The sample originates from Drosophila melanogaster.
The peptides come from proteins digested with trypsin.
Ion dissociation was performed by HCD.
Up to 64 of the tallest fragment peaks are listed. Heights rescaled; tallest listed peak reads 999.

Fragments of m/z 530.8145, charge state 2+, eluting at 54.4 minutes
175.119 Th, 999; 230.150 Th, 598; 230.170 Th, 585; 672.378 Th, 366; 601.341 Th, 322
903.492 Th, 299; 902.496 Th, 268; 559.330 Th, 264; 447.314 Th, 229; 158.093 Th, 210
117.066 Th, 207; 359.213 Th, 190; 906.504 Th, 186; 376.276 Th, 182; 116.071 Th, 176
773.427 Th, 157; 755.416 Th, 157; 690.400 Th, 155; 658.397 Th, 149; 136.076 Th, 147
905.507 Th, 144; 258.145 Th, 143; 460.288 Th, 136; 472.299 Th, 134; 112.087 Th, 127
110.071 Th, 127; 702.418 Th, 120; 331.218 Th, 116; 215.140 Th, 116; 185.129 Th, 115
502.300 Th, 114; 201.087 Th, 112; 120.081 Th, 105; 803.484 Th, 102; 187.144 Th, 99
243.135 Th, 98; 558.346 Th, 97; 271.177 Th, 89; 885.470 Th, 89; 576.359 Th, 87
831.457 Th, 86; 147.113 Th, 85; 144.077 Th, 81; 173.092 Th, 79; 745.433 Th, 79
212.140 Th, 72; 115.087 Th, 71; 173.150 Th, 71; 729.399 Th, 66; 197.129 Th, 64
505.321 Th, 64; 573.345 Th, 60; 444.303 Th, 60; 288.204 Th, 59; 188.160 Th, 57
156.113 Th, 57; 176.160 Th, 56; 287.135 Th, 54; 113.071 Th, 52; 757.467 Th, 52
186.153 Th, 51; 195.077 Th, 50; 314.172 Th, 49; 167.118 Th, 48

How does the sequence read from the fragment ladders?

For precursor m/z 530.8145 and charge 2+: neutral mass 1059.614 Da.

y ladder as read from the C-terminus, with water plus a proton (19.018) as the base:
y1 175.119: +156.101 = R
y2 288.204: +113.085 = L/I
y4 460.288: +172.084 = a gap that may be A + T (this step gives no order)
y6 702.418: +242.130 = a gap that may be E + L/I (this step gives no order)
Taking the last y ion from MH+ leaves 358.20 = E with the terminal +229.16

With a proton (1.007) as the starting point, the b ladder from the N-terminus reads:
b1 359.213: +358.206 = E with the terminal +229.16
b2 472.299: +113.086 = L/I
b3 601.341: +129.042 = E
b4 672.378: +71.037 = A
b5 773.427: +101.049 = T
From the last b ion up to MH+ less water: 269.18 = a gap that may be L/I + R (this step gives no order)

The peptide in the match is [TMT6plex]-ELEATIR, at 1059.613 Da by calculation. The ladders do not distinguish L from I.

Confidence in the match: near certain, 99%
Interpreted peaks:
imm. R-NH3: 112.087
y1-NH3: 158.093
y1: 175.119
whole tag: 230.170
y2-NH3: 271.177
y2: 288.204
int. LEA: 314.172
a1: 331.218
b1: 359.213
a2: 444.303
y4: 460.288
b2: 472.299
a3: 573.345
b3: 601.341
b4: 672.378
y6: 702.418
a5: 745.433
b5-H2O: 755.416
b5: 773.427